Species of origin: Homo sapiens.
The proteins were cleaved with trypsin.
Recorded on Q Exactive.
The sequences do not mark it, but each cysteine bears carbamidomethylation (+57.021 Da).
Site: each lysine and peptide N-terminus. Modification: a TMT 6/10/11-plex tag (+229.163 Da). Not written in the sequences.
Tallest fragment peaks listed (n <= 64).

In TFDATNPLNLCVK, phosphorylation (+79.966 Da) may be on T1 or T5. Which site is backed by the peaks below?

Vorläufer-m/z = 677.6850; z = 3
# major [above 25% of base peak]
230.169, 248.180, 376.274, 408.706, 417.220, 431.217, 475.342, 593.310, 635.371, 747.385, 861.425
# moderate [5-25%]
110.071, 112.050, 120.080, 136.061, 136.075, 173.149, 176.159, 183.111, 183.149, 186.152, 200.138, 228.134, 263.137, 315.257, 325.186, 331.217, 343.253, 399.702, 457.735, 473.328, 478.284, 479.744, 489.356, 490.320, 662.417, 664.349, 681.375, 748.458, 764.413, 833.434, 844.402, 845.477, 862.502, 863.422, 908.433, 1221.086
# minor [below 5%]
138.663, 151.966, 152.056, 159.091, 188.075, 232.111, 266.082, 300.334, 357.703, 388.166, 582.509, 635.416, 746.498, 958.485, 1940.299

For b2 at 478.284, b3 at 593.310 and b4 at 664.349, T5 gives a match and placement on T1 gives none. The position is T5, as in TFDAT(ph)NPLNLCVK.

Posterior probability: 99%
Interpreted peaks: 230.17 [cleaved tag] | 376.27 [y1] | 861.43 [b6-H3PO4] | 593.31 [b3] | 635.37 [y3] | 747.39 [b5-H3PO4] | 475.34 [y2] | 120.08 [immonium F] | 862.50 [y5] | 748.46 [y4] | 325.19 [NPL internal] | 664.35 [b4] | 478.28 [b2] | 200.14 [LN-CO internal] | 331.22 [b1] | 845.48 [y5-NH3] | 228.13 [LN internal] | 958.49 [b7-H3PO4] | 388.17 [NLC internal]